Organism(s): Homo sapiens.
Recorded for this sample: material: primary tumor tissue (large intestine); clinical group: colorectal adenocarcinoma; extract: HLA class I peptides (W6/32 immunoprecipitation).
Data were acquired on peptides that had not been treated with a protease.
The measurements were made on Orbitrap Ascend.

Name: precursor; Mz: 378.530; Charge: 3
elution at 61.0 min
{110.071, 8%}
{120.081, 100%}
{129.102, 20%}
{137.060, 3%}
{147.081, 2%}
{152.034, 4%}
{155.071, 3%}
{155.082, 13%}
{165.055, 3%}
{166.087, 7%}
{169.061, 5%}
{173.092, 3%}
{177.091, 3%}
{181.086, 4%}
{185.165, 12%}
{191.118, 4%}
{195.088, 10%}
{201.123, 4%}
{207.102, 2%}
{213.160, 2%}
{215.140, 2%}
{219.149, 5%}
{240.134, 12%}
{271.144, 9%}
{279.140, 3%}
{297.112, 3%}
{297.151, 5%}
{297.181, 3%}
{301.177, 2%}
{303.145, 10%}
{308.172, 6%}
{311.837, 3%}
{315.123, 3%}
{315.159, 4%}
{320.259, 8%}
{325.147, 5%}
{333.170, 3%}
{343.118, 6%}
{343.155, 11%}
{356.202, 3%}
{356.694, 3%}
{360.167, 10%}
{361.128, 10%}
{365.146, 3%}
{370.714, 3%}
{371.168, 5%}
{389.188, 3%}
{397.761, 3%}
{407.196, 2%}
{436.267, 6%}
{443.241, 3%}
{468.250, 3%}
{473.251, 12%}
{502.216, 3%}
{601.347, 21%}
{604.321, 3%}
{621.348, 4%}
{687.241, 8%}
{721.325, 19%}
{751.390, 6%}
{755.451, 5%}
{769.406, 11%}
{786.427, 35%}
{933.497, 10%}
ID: EAFGQKIGHF
Conf.: very strong, 99%
Elemental formula: C53H76N14O14; Backbone bonds with an ion: 7 of 9; From protein: Isovaleryl-CoA dehydrogenase, mitochondrial (IVD, P26440); Protein positions: 313-322; Species: Homo sapiens; Order not shown by the fragments: E1-A2, G4-Q5
Assigned peaks:
mz,ion
110.07,imm H
120.08,imm F
166.09,y1+
173.09,a2+
195.09,int GH
301.18,y5++
303.15,y2+
308.17,int IGH
311.84,y8+++
356.69,y6-NH3++
360.17,y3+
436.27,int KIGH
473.25,y4+
601.35,y5+
769.41,y7-NH3+
786.43,y7+
933.50,y8+